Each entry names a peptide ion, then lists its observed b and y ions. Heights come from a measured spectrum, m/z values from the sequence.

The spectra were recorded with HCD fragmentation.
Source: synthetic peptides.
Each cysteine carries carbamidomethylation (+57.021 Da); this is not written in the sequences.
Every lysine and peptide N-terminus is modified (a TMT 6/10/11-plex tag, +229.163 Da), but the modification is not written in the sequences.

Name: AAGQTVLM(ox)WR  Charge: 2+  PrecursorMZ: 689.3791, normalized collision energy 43
175.119(7201) "y1"
301.207(6201) "b1"
361.198(3100) "y2"
372.244(3501) "b2"
429.266(2199) "b3"
557.324(6801) "b4"
658.372(9999) "b5"
757.441(7499) "b6"
870.525(3000) "b7"

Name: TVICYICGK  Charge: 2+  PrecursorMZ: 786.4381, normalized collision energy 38
331.218(9701) "b1"
376.276(2500) "y1"
430.286(9999) "b2"
433.297(4499) "y2"
543.370(5297) "b3"
593.328(8197) "y3"
703.401(4899) "b4"
706.412(3798) "y4"
866.464(3601) "b5"
869.475(2500) "y5"
979.548(1800) "b6"
1029.506(3701) "y6"
1139.579(600) "b7"
1142.590(1999) "y7"
1241.658(900) "y8"

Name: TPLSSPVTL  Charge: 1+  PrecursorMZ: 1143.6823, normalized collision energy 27
233.150(100) "y2"
331.218(3701) "b1"
429.271(1500) "y4"
516.303(400) "y5"
541.355(2900) "b3"
603.335(100) "y6"
628.387(3701) "b4"
715.419(9999) "b5"
812.472(300) "b6"
813.472(7001) "y8"
911.540(3300) "b7"
1012.588(3401) "b8"